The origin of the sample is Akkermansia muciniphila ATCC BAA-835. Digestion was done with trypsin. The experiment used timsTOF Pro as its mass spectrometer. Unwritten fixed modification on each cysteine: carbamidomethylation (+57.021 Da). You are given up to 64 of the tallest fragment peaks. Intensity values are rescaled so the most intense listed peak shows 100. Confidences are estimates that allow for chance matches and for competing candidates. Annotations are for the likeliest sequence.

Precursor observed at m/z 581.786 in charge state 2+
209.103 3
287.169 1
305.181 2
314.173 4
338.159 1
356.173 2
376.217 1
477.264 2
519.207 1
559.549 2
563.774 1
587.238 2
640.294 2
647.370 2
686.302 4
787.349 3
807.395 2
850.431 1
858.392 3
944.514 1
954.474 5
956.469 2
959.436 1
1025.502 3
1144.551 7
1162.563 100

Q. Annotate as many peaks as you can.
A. [(305.181, "y3"), (376.217, "y4"), (477.264, "y5"), (647.370, "y7"), (807.395, "y8"), (954.474, "y9"), (1025.502, "y10"), (209.103, "b2"), (356.173, "b3"), (587.238, "b5"), (686.302, "b6"), (787.349, "b7"), (858.392, "b8"), (959.436, "b9"), (287.169, "y3-H2O"), (338.159, "b3-H2O"), (1162.563, "parent")]

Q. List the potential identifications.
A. HAFCAVTATGK
Confidence in the match: secure, 99%
Runners-up: nothing close

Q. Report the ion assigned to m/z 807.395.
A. The ion observed at m/z 807.395 is y8. It represents the last 8 residues (CAVTATGK), charge 1+.

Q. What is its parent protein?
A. Adenosylhomocysteinase (Amuc_0818, B2UQB6), residues 229 to 239.

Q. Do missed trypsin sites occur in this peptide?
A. No, none.